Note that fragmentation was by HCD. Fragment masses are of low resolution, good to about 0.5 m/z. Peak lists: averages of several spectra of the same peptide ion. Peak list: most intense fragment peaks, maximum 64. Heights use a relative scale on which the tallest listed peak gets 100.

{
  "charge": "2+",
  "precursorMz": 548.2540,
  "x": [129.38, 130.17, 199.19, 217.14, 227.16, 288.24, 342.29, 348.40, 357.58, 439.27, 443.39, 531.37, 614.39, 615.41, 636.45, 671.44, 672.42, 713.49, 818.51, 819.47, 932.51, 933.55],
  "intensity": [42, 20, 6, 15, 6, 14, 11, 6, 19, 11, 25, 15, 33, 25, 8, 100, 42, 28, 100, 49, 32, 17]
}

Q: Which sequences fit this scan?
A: YNFGWSHGK 99%

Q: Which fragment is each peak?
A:
| m/z | ion |
|---|---|
| 129.38 | y1-18 |
| 614.39 | y5 |
| 671.44 | y6 |
| 672.42 | y6 M+1 |
| 818.51 | y7 |
| 819.47 | y7 M+1 |
| 932.51 | y8 |
| 933.55 | y8 M+1 |